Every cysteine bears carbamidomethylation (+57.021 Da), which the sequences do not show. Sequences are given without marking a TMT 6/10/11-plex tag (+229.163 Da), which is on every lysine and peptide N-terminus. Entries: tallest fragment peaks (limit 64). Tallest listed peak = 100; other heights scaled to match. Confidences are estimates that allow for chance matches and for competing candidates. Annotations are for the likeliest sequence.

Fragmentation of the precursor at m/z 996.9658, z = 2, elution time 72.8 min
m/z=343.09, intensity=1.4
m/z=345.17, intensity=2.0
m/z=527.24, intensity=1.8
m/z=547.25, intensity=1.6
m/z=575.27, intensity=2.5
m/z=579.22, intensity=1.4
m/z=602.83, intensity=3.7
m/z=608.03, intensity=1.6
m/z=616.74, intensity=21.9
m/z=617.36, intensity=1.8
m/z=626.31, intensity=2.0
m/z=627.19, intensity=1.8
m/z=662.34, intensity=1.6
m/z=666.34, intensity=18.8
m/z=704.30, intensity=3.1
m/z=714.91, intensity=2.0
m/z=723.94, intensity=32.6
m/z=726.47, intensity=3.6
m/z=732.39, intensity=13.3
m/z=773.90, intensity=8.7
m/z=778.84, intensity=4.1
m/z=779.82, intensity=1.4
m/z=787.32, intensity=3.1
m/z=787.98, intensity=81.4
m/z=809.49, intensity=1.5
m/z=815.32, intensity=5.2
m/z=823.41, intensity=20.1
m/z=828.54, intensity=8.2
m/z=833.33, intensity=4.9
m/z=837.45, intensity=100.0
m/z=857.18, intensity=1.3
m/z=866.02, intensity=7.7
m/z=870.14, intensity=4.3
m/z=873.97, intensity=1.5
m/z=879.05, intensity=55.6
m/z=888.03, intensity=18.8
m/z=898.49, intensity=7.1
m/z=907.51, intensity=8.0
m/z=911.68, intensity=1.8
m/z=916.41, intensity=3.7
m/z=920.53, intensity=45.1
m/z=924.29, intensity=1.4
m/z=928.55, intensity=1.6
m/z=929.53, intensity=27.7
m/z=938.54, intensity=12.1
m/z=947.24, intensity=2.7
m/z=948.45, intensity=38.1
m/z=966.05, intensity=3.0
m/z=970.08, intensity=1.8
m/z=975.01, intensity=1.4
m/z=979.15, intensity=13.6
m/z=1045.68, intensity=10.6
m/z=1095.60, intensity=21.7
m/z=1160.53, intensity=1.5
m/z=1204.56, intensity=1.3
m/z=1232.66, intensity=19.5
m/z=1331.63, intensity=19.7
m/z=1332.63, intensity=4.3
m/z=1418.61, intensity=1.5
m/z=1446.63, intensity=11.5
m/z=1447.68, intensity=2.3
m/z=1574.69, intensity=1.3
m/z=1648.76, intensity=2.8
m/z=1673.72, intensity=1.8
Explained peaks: b12 2+ (837.45) | b11 2+ (787.98) | b13-H2O 2+ (879.05) | a6 (920.53) | b6 (948.45) | b10 2+ (723.94) | b14-H2O 2+ (929.53) | b8 2+ (616.74) | b7 (1095.60) | b9 (1331.63) | b8 (1232.66) | b13 2+ (888.03) | b9 2+ (666.34) | b14 2+ (938.54) | b10 (1446.63) | y9 (1045.68) | b12-H2O 2+ (828.54) | y8 (898.49) | b5-H2O (815.32) | b5 (833.33) | b9 iso1 (1332.63) | b11-H2O 2+ (778.84) | b4 (704.30) | y14 (1648.76) | b3 (575.27) | b10 iso1 (1447.68) | y6 (662.34) | b11 (1574.69)
Shortlist:
1. DTEEEDFHVDQVTTV [very strong]
Molecular formula: C82[13C]4H130N19[15N]O34; Explained intensity: 81%; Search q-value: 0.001; Precursor neutral mass: 1991.917 Da; Residues whose order the peaks leave open: T2-E3

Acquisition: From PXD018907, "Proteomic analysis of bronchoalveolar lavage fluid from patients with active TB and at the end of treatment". The biological material was derived from Homo sapiens. Conditions of this sample: material: bronchoalveolar lavage fluid supernatant; mixed groups: active TB pretreatment and end of treatment in one TMT set; extract: albumin and IgG depleted, C18 StageTip fractionated peptides; fraction: fraction 1. The peptides come from proteins digested with trypsin. Instrument: Orbitrap Fusion Lumos; fragmentation: CID. Low-resolution MS/MS; allow 0.5 m/z on fragment masses.